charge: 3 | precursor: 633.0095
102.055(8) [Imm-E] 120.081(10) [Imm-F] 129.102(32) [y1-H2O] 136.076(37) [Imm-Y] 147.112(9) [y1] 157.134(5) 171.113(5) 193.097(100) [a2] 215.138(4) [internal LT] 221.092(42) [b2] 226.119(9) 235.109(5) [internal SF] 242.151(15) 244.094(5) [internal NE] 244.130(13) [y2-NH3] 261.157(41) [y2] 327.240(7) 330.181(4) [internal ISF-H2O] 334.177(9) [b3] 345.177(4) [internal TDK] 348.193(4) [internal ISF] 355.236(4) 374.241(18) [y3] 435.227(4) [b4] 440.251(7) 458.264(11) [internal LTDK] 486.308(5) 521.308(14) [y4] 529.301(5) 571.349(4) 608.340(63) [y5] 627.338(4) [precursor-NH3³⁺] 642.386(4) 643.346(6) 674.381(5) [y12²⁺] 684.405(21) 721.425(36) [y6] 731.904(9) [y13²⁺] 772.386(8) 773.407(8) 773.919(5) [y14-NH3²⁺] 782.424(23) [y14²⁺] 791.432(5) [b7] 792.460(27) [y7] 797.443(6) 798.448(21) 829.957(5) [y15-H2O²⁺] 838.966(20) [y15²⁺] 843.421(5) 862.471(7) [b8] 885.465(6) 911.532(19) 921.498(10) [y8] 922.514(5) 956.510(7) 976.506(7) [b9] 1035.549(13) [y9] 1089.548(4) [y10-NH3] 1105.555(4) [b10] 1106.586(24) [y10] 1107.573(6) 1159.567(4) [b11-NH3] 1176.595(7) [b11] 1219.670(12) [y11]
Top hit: GYLTDKLANEAISFINK
Est. probability: 99%
Mods: none | Formula: C86H137N21O27 | Cleavages seen: 15 of 16 | Taxon: Cellulophaga lytica | Measured neutral mass: 1896.007 Da

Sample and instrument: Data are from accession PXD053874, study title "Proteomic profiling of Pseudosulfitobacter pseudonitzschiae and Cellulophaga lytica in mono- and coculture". Species listed for the study: Cellulophaga lytica and Pseudosulfitobacter pseudonitzschiae. Conditions of this sample: material: cells from agar colonies; medium: RMAR agar (1.2% agar). Digestion: trypsin. MS/MS on Orbitrap Exploris 480, fragmentation by HCD.